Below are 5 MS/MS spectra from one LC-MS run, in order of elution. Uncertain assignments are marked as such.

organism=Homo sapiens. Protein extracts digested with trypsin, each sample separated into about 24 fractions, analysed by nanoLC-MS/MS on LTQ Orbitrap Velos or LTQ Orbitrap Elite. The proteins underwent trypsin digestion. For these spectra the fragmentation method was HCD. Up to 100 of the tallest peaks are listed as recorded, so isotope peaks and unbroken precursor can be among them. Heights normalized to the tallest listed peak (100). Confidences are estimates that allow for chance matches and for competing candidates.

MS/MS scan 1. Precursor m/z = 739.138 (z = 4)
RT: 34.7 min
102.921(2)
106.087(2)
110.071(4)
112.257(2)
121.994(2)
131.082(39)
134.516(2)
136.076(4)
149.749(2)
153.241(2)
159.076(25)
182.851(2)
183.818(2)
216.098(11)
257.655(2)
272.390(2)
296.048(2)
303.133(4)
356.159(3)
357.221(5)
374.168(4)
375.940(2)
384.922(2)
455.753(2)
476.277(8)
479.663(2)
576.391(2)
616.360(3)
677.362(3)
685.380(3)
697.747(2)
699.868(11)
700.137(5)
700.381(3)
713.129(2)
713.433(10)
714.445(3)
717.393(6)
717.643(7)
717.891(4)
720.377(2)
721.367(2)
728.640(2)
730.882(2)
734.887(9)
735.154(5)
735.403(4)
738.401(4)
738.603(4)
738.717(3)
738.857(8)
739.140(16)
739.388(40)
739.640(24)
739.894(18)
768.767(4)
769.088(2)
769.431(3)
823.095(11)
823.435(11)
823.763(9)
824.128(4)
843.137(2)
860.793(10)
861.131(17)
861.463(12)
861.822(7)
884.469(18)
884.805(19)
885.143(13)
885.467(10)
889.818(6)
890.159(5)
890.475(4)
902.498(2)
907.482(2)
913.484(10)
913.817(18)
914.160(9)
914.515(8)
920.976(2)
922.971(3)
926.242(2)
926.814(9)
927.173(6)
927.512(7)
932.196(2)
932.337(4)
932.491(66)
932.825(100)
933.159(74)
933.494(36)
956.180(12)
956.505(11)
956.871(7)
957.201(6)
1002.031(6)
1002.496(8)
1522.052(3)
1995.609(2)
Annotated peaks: 713.433 y6 | 357.221 y6^2 | 476.277 y8^2 | 823.095 y20^3 | 860.793 y21^3 | 884.469 y22^3 | 913.484 y23^3 | 932.491 y24^3 | 956.180 y25^3 | 159.076 b2 | 216.098 b3 | 303.133 b4 | 374.168 b5 | 677.362 b13^2 | 356.159 b5-18 | 131.082 a2 | 734.887 prec-17^4 | 739.140 prec^4 | 110.071 H immonium | 136.076 Y immonium | 739.388 prec^4 iso1 | 739.640 prec^4 iso2 | 739.894 prec^4 iso3 | 823.435 y20^3 iso1 | 823.763 y20^3 iso2 | 861.131 y21^3 iso1 | 861.463 y21^3 iso2 | 884.805 y22^3 iso1 | 885.143 y22^3 iso2 | 913.817 y23^3 iso1 | 932.825 y24^3 iso1 | 933.159 y24^3 iso2 | 933.494 y24^3 iso3
Candidate: SAGSALYASRLYLSRYQDTHPERLAK
Match confidence: 90%
Modified residues: none
Share of listed intensity explained: 71%
Neutral mass: 2952.523 Da
Order not fixed by the main ion series: Y7-L13, S14-D18, T19-H20, P21-K26

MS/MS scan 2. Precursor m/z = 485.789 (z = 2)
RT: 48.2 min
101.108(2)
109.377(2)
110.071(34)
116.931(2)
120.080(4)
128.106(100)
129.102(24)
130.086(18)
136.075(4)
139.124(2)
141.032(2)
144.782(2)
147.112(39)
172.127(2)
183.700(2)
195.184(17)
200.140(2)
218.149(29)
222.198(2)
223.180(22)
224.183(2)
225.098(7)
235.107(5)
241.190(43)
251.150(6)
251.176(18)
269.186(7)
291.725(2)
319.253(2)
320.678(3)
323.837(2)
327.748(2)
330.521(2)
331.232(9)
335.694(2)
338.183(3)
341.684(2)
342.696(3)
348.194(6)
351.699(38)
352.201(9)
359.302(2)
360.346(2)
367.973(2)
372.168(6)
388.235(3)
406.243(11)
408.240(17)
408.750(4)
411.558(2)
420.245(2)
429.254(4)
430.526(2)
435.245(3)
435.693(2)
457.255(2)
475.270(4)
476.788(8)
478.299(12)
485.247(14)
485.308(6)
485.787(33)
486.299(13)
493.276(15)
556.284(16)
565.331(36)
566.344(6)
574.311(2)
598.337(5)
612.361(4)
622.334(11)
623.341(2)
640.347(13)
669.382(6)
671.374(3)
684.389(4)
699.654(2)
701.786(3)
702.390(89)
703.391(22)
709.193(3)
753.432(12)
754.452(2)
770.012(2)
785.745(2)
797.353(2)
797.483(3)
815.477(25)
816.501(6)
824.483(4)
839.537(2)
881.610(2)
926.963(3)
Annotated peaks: 147.112 y1 | 218.149 y2 | 331.232 y3 | 478.299 y4 | 565.331 y5 | 702.390 y6 | 351.699 y6^2 | 815.477 y7 | 408.240 y7^2 | 269.186 b2 | 406.243 b3 | 493.276 b4 | 640.347 b5 | 320.678 b5^2 | 753.432 b6 | 129.102 y1-18 | 130.086 y1-17 | 200.140 y2-18 | 684.389 y6-18 | 342.696 y6-18^2 | 251.176 b2-18 | 388.235 b3-18 | 475.270 b4-18 | 622.334 b5-18 | 128.106 a1 | 241.190 a2 | 476.788 prec-18^2 | 485.787 prec^2 | 225.098 int HS | 235.107 int SF | 251.150 int LH | 338.183 int LHS | 348.194 int SFL | 372.168 int HSF | 485.247 int LHSF | 101.108 K immonium | 110.071 H immonium | 120.080 F immonium | 352.201 y6^2 iso1 | 623.341 b5-18 iso1 | 703.391 y6 iso1
Candidate: (ac)-LLHSFLAK
Match confidence: 99%
Modified residues: acetylation on the N-terminus
Share of listed intensity explained: 79%
Neutral mass: 969.563 Da
Order not fixed by the main ion series: none

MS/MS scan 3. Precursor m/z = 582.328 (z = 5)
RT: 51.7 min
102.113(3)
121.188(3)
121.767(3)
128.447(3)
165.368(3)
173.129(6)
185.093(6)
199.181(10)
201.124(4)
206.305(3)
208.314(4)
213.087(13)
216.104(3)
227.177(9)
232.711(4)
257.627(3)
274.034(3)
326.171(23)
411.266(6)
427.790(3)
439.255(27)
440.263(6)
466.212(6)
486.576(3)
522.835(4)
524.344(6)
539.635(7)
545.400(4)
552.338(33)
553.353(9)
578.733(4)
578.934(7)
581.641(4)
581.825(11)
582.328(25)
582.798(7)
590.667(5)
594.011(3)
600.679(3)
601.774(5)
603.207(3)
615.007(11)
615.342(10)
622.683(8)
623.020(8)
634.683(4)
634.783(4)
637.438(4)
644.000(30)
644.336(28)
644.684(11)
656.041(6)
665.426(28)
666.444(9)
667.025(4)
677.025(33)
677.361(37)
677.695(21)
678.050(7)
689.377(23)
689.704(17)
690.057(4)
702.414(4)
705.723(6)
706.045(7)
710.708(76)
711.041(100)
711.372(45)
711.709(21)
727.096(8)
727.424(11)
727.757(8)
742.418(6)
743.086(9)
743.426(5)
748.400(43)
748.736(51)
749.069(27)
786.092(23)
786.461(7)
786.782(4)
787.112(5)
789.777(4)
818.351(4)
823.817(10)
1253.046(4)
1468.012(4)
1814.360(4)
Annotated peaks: 644.000 y16^3 | 677.025 y17^3 | 710.708 y18^3 | 748.400 y19^3 | 786.092 y20^3 | 213.087 b2 | 326.171 b3 | 439.255 b4 | 552.338 b5 | 665.426 b6 | 185.093 a2 | 524.344 a5 | 582.328 prec^5 | 173.129 int TV-28 | 199.181 int LI-28 | 201.124 int TV | 227.177 int LI | 644.336 y16^3 iso1 | 677.361 y17^3 iso1 | 677.695 y17^3 iso2 | 711.041 y18^3 iso1 | 711.372 y18^3 iso2 | 711.709 y18^3 iso3 | 748.736 y19^3 iso1 | 749.069 y19^3 iso2
Candidate: PDLILLLTVSPEERLQRLQGRGM(ox)EK
Match confidence: 90%
Modified residues: oxidation on M23
Share of listed intensity explained: 66%
Neutral mass: 2906.604 Da
Order not fixed by the main ion series: P1-D2, S10-K25

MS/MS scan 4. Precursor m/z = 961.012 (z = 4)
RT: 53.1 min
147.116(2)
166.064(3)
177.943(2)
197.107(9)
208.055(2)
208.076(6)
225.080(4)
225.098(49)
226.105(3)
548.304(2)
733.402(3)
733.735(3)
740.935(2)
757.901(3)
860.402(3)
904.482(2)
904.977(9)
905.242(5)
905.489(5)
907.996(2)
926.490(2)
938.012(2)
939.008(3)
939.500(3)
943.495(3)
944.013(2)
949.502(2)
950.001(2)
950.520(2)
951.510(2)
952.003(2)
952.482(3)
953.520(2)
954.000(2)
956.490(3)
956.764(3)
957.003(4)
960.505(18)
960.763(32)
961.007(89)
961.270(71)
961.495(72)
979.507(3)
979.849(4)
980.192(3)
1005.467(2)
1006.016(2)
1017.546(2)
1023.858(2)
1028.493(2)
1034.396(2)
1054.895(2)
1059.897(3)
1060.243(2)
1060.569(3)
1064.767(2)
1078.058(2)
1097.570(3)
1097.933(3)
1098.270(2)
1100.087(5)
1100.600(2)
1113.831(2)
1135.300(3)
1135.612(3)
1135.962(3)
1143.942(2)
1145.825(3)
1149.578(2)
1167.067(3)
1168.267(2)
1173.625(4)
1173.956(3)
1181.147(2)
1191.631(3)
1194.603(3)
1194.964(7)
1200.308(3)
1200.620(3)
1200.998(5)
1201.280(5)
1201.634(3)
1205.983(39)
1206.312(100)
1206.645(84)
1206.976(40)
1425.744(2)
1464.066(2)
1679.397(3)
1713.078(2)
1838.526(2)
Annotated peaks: 548.304 y5 | 907.996 y17^2 | 733.402 y21^3 | 979.507 y27^3 | 1059.897 y29^3 | 1135.300 y31^3 | 1173.625 y32^3 | 1205.983 y33^3 | 939.008 y34^4 | 225.098 b2 | 904.482 b8 | 757.901 b13^2 | 950.520 b26^3 | 904.977 b16-18^2 | 197.107 a2 | 956.490 prec-17^4 | 960.763 prec^4 | 733.735 y21^3 iso1 | 905.489 b8 iso1 | 961.007 prec^4 iso1 | 979.849 y27^3 iso1 | 1173.956 y32^3 iso1 | 1206.312 y33^3 iso1 | 1206.645 y33^3 iso2 | 1206.976 y33^3 iso3
Candidate: SHPDLLQLPRDLEQPSQAAGINLEIIRSEASSNLK as its M+1 isotope
Match confidence: 40%
Next best: SHPDLLQLPRDLEQPSQAAGIN(deam)LEIIRSEASSNLK 30%; SHPDLLQLPRDLEQPSQ(deam)AAGINLEIIRSEASSNLK 20%; anything else 10%
Neutral mass: 3840.019 Da (M+1 peak)

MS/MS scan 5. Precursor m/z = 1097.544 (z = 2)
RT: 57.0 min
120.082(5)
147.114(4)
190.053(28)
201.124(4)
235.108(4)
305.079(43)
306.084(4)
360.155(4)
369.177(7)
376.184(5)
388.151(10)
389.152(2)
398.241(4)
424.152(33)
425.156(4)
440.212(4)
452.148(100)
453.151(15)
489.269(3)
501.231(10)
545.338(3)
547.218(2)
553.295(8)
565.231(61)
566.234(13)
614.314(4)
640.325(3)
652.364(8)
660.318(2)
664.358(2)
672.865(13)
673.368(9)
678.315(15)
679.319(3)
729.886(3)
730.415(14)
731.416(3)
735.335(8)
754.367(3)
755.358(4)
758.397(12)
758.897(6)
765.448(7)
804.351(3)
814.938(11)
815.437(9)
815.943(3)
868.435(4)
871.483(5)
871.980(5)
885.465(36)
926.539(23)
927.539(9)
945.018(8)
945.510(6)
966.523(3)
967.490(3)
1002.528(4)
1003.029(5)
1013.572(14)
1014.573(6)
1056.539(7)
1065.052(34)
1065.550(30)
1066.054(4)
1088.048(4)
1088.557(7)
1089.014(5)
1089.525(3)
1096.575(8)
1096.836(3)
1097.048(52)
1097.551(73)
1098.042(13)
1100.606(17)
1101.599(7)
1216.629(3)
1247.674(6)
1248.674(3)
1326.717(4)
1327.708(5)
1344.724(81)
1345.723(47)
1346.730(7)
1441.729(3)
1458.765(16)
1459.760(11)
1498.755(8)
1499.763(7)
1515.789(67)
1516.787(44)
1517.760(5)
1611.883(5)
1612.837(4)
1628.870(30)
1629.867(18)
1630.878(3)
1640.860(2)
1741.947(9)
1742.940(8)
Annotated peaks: 147.114 y1 | 545.338 y4 | 730.415 y6 | 926.539 y8 | 1013.572 y9 | 1100.606 y10 | 1247.674 y11 | 1344.724 y12 | 672.865 y12^2 | 1458.765 y13 | 729.886 y13^2 | 1515.789 y14 | 758.397 y14^2 | 1628.870 y15 | 814.938 y15^2 | 1741.947 y16 | 871.483 y16^2 | 945.018 y17^2 | 1002.528 y18^2 | 1326.717 y12-18 | 1327.708 y12-17 | 664.358 y12-17^2 | 1441.729 y13-17 | 1498.755 y14-17 | 1065.550 prec-64^2 | 1097.551 prec^2 | 235.108 int FS | 376.184 int DFL | 398.241 int LLGN | 489.269 int DFLL | 120.082 F immonium | 673.368 y12^2 iso1 | 731.416 y6 iso1 | 758.897 y14^2 iso1 | 815.437 y15^2 iso1 | 815.943 y15^2 iso2 | 871.980 y16^2 iso1 | 927.539 y8 iso1 | 1003.029 y18^2 iso1 | 1014.573 y9 iso1 | 1066.054 prec-64^2 iso1 | 1248.674 y11 iso1 | 1345.723 y12 iso1 | 1346.730 y12 iso2 | 1459.760 y13 iso1 | 1499.763 y14-17 iso1 | 1516.787 y14 iso1 | 1629.867 y15 iso1 | 1630.878 y15 iso2 | 1742.940 y16 iso1
Candidate: (carb)-M(ox)DFLLGNPFSSPVGQRIEK
Match confidence: 99%
Modified residues: carbamylation on the N-terminus and oxidation on M1
Share of listed intensity explained: 53%
Neutral mass: 2193.073 Da
Order not fixed by the main ion series: P12-V13, G14-Q15, R16-E18